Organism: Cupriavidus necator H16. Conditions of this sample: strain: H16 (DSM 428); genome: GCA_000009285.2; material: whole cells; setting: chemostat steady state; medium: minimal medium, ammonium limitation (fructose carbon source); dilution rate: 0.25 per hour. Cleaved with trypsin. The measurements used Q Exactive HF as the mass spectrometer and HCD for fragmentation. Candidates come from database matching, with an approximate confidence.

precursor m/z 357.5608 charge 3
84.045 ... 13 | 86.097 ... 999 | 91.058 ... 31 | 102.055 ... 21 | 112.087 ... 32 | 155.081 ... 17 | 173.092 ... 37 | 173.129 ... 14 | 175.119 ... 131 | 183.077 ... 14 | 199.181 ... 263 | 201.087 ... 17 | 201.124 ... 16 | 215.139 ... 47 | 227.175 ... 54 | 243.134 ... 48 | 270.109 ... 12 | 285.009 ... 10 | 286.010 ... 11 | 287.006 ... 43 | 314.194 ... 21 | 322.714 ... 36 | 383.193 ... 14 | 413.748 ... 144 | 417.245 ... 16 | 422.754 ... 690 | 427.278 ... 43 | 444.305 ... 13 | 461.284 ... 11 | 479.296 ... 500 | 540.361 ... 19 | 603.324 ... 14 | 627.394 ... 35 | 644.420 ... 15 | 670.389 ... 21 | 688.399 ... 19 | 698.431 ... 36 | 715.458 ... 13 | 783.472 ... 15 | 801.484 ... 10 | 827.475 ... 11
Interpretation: LLEASLLRR (prob. 99%)
Modifications: none
Formula: C47H87N15O13
Precursor mass error: -0.2 ppm
Intensity explained: 93%
Bond coverage: 6 of 8
Residues the ladder does not order: S5-L6, L7-R8
Fragment annotation: immonium E-H2O at 84.045, immonium L/I at 86.097, immonium E at 102.055, immonium R-NH3 at 112.087, EA-CO internal at 173.092, SL-CO internal at 173.129, y1 at 175.119, EA-H2O internal at 183.077, a2 at 199.181, EA internal at 201.087, SL internal at 201.124, LE-CO internal at 215.139, b2 at 227.175, LE internal at 243.134, y2-NH3 at 314.194, y5^2 at 322.714, y7-H2O^2 at 413.748, y7^2 at 422.754, y3-NH3 at 427.278, y3 at 444.305, y8^2 at 479.296, y4-NH3 at 540.361, y5-NH3 at 627.394, y5 at 644.420, y6-NH3 at 698.431, y6 at 715.458, y7-NH3 at 827.475